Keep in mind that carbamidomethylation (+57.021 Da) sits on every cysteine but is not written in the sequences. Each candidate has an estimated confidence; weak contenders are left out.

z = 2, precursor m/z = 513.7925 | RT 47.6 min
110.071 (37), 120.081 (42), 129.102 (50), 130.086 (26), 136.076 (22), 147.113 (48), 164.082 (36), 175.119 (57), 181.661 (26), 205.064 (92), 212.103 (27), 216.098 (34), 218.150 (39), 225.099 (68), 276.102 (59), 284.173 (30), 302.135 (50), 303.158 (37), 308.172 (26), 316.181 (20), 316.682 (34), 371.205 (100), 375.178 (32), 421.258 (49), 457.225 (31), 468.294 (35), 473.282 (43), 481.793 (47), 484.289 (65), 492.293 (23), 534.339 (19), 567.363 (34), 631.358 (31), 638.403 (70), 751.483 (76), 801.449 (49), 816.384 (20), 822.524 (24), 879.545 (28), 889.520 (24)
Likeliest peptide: M[+15.9949]GALAVHIAK (prob. 98%)
Molecular formula: C45H79N13O12S; Calculated mass: 1025.5692 Da; Precursor error: +1.2 ppm; Intensity explained: 46%; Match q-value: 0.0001; Source protein: Phosphate-specific transport system accessory protein PhoU homolog 1 (phoU1, P9WI97); Residues: 93-102; Taxon: Mycobacterium tuberculosis; Neutral mass: 1025.570 Da; Residues the ladder does not order: H7-I8
Annotated peaks:
147.113 → y1
218.150 → y2
468.294 → y4
567.363 → y5
638.403 → y6
751.483 → y7
822.524 → y8
879.545 → y9
205.064 → b2
276.102 → b3
129.102 → y1-H2O
130.086 → y1-NH3
212.103 → b3-CH4SO
481.793 → prec-CH4SO 2+
308.172 → int(AVH)
421.258 → int(LAVH)
110.071 → imm. H

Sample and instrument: The sample derives from Mycobacterium tuberculosis H37Rv. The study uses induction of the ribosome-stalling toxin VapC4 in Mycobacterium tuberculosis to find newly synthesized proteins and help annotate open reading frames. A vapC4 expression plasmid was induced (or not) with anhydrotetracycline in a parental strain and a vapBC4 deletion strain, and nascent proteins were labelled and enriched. Cleavage enzyme: trypsin. Spectrometer: Orbitrap Eclipse.